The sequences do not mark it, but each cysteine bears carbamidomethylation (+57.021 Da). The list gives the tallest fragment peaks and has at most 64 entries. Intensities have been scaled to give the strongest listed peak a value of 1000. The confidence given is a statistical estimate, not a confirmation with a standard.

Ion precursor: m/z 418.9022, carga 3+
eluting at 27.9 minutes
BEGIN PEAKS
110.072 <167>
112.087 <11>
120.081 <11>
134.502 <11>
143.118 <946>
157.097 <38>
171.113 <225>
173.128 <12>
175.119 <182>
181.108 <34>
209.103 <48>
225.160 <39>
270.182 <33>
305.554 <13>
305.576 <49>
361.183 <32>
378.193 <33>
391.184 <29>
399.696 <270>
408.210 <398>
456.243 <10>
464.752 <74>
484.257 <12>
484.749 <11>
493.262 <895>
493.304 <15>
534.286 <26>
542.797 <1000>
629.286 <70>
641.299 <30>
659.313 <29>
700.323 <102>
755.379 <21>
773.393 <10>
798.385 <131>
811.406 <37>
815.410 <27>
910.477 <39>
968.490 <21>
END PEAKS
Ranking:
#1 GIVGLP(ox)GQRGER 0.70
#2 another sequence or form 0.30
Precursor neutral mass: 1253.685 Da
Assignments:
542.797  y_10 2+
143.118  a_2
493.262  y_9 2+
408.210  y_7 2+
399.696  y_7-NH3 2+
171.113  b_2
175.119  y_1
798.385  y_7-NH3
464.752  y_8 2+
157.097  internal VG
270.182  b_3
361.183  y_3
641.299  internal P(ox)GQRGE
815.410  y_7
534.286  y_10-NH3 2+
968.490  y_9-NH3
484.257  y_9-H2O 2+
484.749  y_9-NH3 2+
112.087  immonium R-NH3
456.243  y_8-NH3 2+

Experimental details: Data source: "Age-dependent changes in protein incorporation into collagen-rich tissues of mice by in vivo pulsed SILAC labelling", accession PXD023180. The biological material was derived from Mus musculus. Experimental condition: treatment: pulsed SILAC heavy lysine diet. Digestion: trypsin. Precursors were fragmented using HCD.